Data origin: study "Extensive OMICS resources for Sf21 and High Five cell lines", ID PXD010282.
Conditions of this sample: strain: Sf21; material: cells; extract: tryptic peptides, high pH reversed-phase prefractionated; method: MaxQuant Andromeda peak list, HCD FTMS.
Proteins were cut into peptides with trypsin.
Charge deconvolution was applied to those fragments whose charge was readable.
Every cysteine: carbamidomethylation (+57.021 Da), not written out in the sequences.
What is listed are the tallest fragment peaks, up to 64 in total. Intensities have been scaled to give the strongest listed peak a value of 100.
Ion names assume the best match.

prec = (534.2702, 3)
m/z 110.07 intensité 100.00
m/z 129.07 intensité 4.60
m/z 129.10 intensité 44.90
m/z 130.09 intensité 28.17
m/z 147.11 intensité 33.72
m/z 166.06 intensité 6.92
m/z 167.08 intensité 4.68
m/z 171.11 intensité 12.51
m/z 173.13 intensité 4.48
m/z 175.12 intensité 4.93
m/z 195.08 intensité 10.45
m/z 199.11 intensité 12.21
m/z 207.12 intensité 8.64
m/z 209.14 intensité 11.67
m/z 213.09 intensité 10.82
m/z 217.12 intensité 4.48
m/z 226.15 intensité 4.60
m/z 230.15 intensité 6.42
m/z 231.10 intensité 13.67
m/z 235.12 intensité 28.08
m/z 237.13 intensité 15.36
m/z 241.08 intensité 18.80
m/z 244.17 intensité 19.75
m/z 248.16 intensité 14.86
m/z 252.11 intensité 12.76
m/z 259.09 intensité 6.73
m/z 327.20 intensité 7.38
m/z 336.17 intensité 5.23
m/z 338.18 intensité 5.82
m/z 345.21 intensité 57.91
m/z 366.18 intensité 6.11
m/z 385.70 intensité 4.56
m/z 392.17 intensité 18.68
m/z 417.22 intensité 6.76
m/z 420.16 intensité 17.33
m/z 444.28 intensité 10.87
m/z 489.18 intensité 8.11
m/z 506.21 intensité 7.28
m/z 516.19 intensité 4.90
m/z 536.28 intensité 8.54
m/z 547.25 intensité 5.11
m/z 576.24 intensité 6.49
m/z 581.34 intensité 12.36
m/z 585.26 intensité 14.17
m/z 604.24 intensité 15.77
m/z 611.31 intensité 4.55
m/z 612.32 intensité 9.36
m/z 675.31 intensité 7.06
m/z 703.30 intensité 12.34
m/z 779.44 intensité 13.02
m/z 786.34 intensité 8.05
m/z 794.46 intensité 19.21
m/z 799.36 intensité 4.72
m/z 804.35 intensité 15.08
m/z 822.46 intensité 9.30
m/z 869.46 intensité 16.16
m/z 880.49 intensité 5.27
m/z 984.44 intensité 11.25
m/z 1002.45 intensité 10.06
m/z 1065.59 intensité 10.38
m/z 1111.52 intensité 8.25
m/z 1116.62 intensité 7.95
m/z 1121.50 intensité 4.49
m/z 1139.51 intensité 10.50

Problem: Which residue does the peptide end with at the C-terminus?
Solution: Lysine [K].

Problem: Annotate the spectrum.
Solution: immonium H at 110.07, y1-H2O at 129.10, y1-NH3 at 130.09, y1 at 147.11, int(TP-CO) at 171.11, int(TP) at 199.11, int(PH-CO) at 207.12, int(HV-CO) at 209.14, y2-H2O at 230.15, a2 at 231.10, int(PH) at 235.12, int(HV) at 237.13, b2-H2O at 241.08, y2 at 248.16, b2 at 259.09, y3-H2O at 327.20, int(PTH) at 336.17, int(HVT) at 338.18, y3 at 345.21, y4 at 444.28, y5 at 581.34, b5-H2O at 604.24, b6-H2O at 703.30, y7 at 779.44, b7-H2O at 804.35, y8 at 880.49, b9-H2O at 1002.45, y10 at 1116.62, b10-H2O at 1139.51

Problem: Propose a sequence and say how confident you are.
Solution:
1) EEEPHVTPTHVPTK - firm

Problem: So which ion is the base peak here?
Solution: The annotation at m/z 110.07 is immonium H, which stands for the immonium ion of histidine.

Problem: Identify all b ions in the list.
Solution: b2.

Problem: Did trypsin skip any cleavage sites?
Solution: None were missed.

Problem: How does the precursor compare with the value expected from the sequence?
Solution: The calculated m/z is 534.2704, so the error is -0.3 ppm.